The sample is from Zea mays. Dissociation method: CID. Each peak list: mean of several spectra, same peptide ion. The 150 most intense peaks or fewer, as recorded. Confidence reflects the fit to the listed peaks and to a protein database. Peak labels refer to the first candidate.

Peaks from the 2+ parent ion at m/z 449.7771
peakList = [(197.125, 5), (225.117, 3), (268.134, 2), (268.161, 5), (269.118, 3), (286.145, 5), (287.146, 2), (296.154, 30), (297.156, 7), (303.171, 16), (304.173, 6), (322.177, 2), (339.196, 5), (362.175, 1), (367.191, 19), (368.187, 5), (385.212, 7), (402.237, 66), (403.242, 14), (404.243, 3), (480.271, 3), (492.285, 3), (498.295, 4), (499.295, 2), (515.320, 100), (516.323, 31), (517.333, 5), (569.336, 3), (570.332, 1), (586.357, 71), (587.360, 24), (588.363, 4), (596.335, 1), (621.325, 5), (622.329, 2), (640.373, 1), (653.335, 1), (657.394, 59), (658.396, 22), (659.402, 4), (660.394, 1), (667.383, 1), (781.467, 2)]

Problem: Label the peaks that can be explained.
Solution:
- y2+, 303.171
- y3+, 402.237
- y4+, 515.320
- y5+, 586.357
- y6+, 657.394
- y2-NH3+, 286.145
- y3-NH3+, 385.212
- y4-NH3+, 498.295
- y5-NH3+, 569.336
- y6-NH3+, 640.373
- b2-NH3+, 225.117
- b3-NH3+, 296.154
- b4-NH3+, 367.191
- b5-NH3+, 480.271
- y2-NH3+ isotope, 287.146
- b3-NH3+ isotope, 297.156
- y2+ isotope, 304.173
- y3+ isotope, 403.242
- y3+ 2nd isotope, 404.243
- y4-NH3+ isotope, 499.295
- y4+ isotope, 516.323
- y4+ 2nd isotope, 517.333
- y5-NH3+ isotope, 570.332
- y5+ isotope, 587.360
- y5+ 2nd isotope, 588.363
- y6+ isotope, 658.396
- y6+ 2nd isotope, 659.402
- y6+ 3rd isotope, 660.394

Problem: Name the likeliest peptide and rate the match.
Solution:
1) QIAALVQR, 0.99

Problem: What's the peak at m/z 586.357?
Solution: m/z: 586.357 | Ion: y5+ | Description: the last 5 residues (ALVQR), charge 1+

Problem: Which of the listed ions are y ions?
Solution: y2, y3, y4, y5 and y6.